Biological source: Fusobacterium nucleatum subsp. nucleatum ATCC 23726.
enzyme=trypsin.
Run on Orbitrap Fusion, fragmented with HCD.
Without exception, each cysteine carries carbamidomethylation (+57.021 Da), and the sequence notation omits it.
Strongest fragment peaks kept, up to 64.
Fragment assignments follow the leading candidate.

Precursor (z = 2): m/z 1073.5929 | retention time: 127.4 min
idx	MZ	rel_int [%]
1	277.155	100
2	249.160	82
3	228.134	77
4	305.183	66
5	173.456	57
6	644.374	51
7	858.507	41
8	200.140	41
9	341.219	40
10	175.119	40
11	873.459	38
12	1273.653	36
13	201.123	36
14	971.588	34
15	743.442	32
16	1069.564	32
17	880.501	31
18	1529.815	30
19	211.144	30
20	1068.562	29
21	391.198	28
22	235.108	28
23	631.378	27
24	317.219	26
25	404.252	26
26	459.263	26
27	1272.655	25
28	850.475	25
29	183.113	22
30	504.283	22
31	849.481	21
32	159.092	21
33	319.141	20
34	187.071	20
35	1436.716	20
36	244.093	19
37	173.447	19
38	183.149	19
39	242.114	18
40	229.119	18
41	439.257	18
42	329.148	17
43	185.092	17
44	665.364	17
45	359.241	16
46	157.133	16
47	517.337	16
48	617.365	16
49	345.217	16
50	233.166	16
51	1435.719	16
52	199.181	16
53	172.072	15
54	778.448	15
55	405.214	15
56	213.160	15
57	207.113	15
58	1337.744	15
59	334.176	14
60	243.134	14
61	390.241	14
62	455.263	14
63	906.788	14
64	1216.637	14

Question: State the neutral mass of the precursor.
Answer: 2145.171 Da = 2 × (m/z − 1.00728).

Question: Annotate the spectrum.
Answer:
m/z 305.183: y3
m/z 404.252: y4
m/z 517.337: y5
m/z 631.378: y6
m/z 858.507: y8
m/z 971.588: y9
m/z 1529.815: y14
m/z 277.155: b2
m/z 390.241: b3
m/z 504.283: b4
m/z 617.365: b5
m/z 249.160: a2
m/z 341.219: int. LLN
m/z 455.263: int. LNLN

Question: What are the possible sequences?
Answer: YLLNISNEDILNLNLVTGK (confidence 99%)